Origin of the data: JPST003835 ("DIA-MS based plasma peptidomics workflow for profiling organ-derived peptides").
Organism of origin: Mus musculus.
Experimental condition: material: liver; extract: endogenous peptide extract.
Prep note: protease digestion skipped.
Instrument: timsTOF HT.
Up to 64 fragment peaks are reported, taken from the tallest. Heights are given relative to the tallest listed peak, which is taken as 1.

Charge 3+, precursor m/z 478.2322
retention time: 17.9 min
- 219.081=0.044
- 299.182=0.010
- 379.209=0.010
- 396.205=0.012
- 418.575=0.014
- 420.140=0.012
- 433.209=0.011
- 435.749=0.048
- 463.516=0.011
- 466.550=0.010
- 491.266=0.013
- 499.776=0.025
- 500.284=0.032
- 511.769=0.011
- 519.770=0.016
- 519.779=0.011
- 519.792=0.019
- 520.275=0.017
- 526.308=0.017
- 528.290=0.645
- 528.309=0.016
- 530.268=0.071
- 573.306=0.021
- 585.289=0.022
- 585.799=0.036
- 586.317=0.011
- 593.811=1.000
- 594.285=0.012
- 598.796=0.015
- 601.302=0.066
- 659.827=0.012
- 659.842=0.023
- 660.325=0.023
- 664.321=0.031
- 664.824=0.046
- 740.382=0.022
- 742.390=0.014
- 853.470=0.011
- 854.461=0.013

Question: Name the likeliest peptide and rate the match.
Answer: DMMGQLRAPSNGR [0.99]

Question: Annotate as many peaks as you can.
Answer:
433.209 → y4+
530.268 → y5+ +P
601.302 → y6+ +A
379.209 → y7++ +R
435.749 → y8++ +L
499.776 → y9++ +Q
528.290 → y10++ +G
593.811 → y11++ +M
740.382 → y7-NH3+
853.470 → y8-NH3+
491.266 → y9-NH3++
519.779 → y10-NH3++
585.289 → y11-NH3++
219.081 → a2+

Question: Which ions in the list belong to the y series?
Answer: y4, y5, y6, y7, y8, y9, y10 and y11.

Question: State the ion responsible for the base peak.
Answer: The ion y11++ accounts for m/z 593.811: the last 11 residues (MGQLRAPSNGR), charge 2+.